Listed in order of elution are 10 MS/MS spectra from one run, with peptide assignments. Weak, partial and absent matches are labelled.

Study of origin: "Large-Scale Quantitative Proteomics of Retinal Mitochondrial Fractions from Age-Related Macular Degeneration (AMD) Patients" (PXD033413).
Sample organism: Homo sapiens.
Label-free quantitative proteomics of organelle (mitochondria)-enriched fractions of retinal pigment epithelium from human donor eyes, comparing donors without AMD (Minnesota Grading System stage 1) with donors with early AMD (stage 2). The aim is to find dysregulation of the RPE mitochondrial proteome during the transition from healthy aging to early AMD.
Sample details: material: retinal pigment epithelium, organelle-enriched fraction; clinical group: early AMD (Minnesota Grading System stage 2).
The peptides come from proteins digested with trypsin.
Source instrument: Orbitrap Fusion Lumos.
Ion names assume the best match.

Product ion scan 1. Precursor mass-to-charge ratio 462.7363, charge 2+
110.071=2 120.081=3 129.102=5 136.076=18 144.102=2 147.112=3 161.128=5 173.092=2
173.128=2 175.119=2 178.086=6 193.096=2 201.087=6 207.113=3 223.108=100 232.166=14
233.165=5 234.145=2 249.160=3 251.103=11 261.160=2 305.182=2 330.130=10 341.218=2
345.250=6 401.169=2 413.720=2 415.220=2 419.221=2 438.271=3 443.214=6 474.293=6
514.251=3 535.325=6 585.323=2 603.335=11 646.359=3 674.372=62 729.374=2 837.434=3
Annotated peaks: none
Top hit: unidentified

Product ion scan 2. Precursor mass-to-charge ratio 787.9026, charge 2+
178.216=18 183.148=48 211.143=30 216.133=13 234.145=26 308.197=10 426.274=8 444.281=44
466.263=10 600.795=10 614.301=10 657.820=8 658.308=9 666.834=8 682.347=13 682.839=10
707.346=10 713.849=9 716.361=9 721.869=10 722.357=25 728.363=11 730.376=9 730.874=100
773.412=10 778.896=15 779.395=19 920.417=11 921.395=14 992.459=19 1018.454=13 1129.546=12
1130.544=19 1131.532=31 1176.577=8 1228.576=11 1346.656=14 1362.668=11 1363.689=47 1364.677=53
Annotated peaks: 234.15 -> y2 +SK; 444.28 -> y4 +PI; 1364.68 -> y12; 682.84 -> y12++; 211.14 -> b2 +IP; 308.20 -> b3 +P; 1131.53 -> b10; 1228.58 -> b11 +P; 216.13 -> y2-H2O; 426.27 -> y4-H2O; 1346.66 -> y12-H2O; 722.36 -> y13-H2O++; 183.15 -> a2; 778.90 -> precursor-H2O++; 779.40 -> precursor-NH3++
Top hit: IPPLQADKEDPISK + an aluminium ion in place of three protons (+23.958 Da) (site open), 40%

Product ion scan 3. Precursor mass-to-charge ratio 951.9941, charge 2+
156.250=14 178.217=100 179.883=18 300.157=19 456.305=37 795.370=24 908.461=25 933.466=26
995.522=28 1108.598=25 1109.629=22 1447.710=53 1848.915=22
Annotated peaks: 795.37 -> y6; 908.46 -> y7 +L; 1447.71 -> y12; 995.52 -> b9; 1108.60 -> b10 +L
Top hit: VLSRPNAQELPSMYQR[+14.0157], 35%

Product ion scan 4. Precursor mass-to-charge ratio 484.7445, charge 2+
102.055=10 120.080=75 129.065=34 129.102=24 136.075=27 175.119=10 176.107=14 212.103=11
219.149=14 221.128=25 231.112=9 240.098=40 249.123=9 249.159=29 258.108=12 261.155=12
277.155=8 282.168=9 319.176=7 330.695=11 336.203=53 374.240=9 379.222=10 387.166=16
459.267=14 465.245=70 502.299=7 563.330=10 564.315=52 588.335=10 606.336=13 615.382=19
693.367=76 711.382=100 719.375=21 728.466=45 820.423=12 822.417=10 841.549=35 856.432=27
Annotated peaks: 336.20 -> y2 +FR[+14.0157]; 465.25 -> y3 +E; 564.32 -> y4 +V; 711.38 -> y5 +F; 258.11 -> b2 +EQ; 319.18 -> y2-NH3; 693.37 -> y5-H2O; 822.42 -> y6-NH3; 240.10 -> b2-H2O; 387.17 -> b3-H2O; 102.06 -> a1; 120.08 -> imm F
Top hit: EQFVEFR[+14.0157], 55%

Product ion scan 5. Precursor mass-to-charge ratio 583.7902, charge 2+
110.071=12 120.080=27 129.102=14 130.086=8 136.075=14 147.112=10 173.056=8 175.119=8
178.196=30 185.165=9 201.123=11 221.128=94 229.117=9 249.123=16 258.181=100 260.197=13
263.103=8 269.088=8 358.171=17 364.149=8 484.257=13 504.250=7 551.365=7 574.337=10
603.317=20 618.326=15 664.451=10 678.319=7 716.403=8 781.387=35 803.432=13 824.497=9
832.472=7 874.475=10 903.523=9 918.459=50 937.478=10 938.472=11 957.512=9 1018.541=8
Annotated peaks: none
Top hit: not identified

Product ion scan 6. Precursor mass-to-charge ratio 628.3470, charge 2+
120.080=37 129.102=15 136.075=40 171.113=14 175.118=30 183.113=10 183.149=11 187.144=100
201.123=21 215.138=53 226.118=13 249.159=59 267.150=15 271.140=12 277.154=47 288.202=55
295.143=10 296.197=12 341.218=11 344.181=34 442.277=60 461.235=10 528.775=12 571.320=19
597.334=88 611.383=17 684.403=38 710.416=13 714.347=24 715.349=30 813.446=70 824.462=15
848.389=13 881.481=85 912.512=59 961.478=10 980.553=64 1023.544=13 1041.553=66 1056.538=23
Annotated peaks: 288.20 -> y2 +VR[+14.0157]; 442.28 -> y4 +PG; 571.32 -> y5 +E; 684.40 -> y6 +I; 813.45 -> y7 +E; 912.51 -> y8 +V; 1041.55 -> y9 +E; 215.14 -> b2 +TL; 344.18 -> b3 +E; 277.15 -> y5-H2O++; 1023.54 -> y9-H2O; 187.14 -> a2
Top hit: TLEVEIEPGVR[+14.0157], 25%; else TLEVEIE[+14.0157]PGVR, 10%

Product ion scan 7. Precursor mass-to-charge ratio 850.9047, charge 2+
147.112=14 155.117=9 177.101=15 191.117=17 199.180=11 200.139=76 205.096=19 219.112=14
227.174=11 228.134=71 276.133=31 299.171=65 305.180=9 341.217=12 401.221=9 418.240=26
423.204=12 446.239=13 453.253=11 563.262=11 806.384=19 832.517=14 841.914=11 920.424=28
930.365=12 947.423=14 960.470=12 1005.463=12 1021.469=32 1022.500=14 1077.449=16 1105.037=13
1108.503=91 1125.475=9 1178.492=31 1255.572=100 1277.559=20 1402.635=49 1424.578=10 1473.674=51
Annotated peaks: 418.24 -> y4; 806.38 -> y7 +C[+57.0215]VE; 920.42 -> y8 +N; 1021.47 -> y9 +T; 1108.50 -> y10 +S; 1255.57 -> y11 +F; 1402.64 -> y12 +F; 1473.67 -> y13 +A; 228.13 -> b2 +NI; 299.17 -> b3 +A; 446.24 -> b4 +F; 200.14 -> a2; 191.12 -> internal-AF-CO; 219.11 -> internal-AF
Top hit: NIAFFSTNC[+57.0215]VEGTAR[+14.0157], 80%

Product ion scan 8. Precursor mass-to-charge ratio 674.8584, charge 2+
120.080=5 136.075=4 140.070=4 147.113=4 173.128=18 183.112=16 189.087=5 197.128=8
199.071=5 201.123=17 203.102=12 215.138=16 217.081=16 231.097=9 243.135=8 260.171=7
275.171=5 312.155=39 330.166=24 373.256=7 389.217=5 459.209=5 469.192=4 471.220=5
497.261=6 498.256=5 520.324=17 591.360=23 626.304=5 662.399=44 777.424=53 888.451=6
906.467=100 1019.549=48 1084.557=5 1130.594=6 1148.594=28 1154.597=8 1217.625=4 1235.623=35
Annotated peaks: 260.17 -> y2 +AR[+14.0157]; 373.26 -> y3 +L; 520.32 -> y4 +F; 591.36 -> y5 +A; 662.40 -> y6 +A; 777.42 -> y7 +D; 389.22 -> y7++; 906.47 -> y8 +E; 1019.55 -> y9 +I; 1148.59 -> y10 +E; 1235.62 -> y11 +S; 201.12 -> b2 +IS; 330.17 -> b3 +E; 888.45 -> y8-H2O; 1217.63 -> y11-H2O; 183.11 -> b2-H2O; 312.16 -> b3-H2O; 173.13 -> a2; 189.09 -> internal-SE-CO; 199.07 -> internal-SE-H2O; 215.14 -> internal-EI-CO; 217.08 -> internal-SE; 243.14 -> internal-EI; 459.21 -> internal-SEIE; 120.08 -> imm F
Top hit: ISEIEDAAFLAR[+14.0157], 90%
Modifications: methylation on R12 | Precursor mass error: -0.9 ppm | Explained intensity: 86% | Cleavages seen: 10 of 11 | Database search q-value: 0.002 | Residues the ladder does not order: A11-R12

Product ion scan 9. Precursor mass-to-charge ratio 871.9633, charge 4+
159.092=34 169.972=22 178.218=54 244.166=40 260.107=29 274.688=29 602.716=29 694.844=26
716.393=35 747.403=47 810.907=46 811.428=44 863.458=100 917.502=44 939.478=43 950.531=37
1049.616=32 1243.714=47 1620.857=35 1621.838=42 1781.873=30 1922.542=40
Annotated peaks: 244.17 -> y2 +PK; 716.39 -> y8; 863.46 -> y9 +F; 810.91 -> y17++; 939.48 -> y20++ +SGL; 1049.62 -> b11; 1620.86 -> b36++
Top hit: KPPPGSLAVTTVGATTAGSGLPTGSTSNIFAATGATPK via the M+1 peak, 60%

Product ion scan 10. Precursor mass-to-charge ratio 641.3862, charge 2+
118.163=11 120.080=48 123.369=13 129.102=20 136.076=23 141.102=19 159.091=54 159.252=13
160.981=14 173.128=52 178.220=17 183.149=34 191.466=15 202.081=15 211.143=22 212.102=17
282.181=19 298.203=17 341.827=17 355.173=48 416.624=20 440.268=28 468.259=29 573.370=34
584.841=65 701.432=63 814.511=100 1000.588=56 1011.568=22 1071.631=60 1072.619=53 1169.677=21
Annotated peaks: 573.37 -> y5; 701.43 -> y6 +Q; 814.51 -> y7 +L; 1000.59 -> y8 +W; 1071.63 -> y9 +A; 584.84 -> y10++ +P; 211.14 -> b2 +IP; 282.18 -> b3 +A; 468.26 -> b4 +W; 183.15 -> a2; 355.17 -> internal-PAW; 159.09 -> imm W
Top hit: IPAWLQGTLLR[+14.0157], 85%
Modifications: methylation on R11 | Precursor mass error: -2.1 ppm | Explained intensity: 56% | Cleavages seen: 6 of 10 | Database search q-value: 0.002 | Protein: Beta,beta-carotene 15,15'-dioxygenase (BCO1, Q9HAY6) | Residues the ladder does not order: G7-R11